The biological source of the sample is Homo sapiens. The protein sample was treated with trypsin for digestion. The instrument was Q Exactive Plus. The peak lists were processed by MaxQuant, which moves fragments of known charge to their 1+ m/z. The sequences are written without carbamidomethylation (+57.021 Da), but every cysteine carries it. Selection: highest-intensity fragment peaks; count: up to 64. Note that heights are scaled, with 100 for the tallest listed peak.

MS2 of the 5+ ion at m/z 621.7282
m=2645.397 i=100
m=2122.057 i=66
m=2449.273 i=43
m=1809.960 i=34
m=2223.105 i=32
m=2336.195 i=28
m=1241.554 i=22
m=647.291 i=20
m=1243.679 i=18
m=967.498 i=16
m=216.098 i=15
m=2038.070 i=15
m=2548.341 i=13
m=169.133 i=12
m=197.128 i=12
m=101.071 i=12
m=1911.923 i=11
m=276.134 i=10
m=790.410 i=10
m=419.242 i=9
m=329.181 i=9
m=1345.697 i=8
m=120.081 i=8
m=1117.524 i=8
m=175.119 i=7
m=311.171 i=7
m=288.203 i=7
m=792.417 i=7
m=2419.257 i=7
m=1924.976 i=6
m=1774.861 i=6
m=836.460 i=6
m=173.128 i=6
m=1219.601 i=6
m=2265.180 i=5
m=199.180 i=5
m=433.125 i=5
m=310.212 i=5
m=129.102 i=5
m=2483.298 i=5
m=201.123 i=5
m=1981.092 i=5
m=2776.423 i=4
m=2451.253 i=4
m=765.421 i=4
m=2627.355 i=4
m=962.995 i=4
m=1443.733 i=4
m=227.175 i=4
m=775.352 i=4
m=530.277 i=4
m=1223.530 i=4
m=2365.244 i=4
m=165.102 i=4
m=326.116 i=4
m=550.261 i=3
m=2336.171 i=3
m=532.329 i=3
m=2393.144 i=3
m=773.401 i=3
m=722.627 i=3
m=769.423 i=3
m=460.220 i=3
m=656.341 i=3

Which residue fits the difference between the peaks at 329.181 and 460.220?
The gap comes to 131.039. The residue that fits is methionine (M), residue mass 131.040.

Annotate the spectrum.
y1 at 175.119 | y5 at 647.291 | y6 at 775.352 | y14 at 1774.861 | y15 at 1911.923 | y17 at 2122.057 | y18 at 2223.105 | y19 at 2336.195 | y20 at 2449.273 | y21 at 2548.341 | y22 at 2645.397 | y23 at 2776.423 | b2 at 201.123 | b3 at 329.181 | b4 at 460.220 | b6 at 656.341 | b7 at 769.423 | y24-H2O 2+ at 1443.733 | b3-H2O at 311.171 | a2 at 173.128 | internal-PV-CO at 169.133 | internal-PV at 197.128 | internal-IL-CO at 199.180 | internal-SQ at 216.098 | internal-IL at 227.175 | internal-PVI at 310.212 | imm Q at 101.071 | imm F at 120.081

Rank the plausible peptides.
ISQMPVILTPLHFDRDPLQKQPSCQR
Estimated confidence: confident

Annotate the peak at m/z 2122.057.
You are looking at y17 at m/z 2122.057, which corresponds to the last 17 residues (PLHFDRDPLQKQPSCQR), charge 1+.

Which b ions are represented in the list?
b2, b3, b4, b6 and b7.